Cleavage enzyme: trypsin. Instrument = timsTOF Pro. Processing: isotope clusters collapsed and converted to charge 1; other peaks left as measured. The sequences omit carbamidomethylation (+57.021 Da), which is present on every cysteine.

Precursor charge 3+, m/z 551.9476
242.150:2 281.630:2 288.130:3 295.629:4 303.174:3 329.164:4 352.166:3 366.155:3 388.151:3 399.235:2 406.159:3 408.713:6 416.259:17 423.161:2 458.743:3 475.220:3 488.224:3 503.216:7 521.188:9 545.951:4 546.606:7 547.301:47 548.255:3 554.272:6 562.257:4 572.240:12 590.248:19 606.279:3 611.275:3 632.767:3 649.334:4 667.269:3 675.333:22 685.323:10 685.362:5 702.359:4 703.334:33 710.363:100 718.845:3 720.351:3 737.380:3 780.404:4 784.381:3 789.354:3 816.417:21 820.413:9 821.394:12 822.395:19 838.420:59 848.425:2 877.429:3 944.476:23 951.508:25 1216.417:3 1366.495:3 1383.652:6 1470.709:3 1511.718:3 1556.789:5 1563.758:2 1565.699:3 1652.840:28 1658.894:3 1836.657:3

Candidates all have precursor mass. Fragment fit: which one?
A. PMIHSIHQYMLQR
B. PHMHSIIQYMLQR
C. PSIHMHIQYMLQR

PHMHSIIQYMLQR, listed as B. Matches (b and y ions) = 10 for A, 17 for B and 13 for C.

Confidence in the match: 99%
Ion assignments:
y2 +QR: 303.174
y3 +L: 416.259
y4 +M: 547.301
y5 +Y: 710.363
y6 +Q: 838.420
y7 +I: 951.508
y12: 1556.789
b3 +PHM: 366.155
b4 +H: 503.216
b5 +S: 590.248
b5++: 295.629
b6 +I: 703.334
b6++: 352.166
b7 +I: 816.417
b7++: 408.713
b8 +Q: 944.476
b9++ +Y: 554.272
y3-NH3: 399.235
y6-NH3: 821.394
b5-H2O: 572.240
b6-H2O: 685.323
b10-NH3++: 611.275
a4: 475.220
a5: 562.257
a6: 675.333
precursor-H2O+++: 545.951
int(IQ): 242.150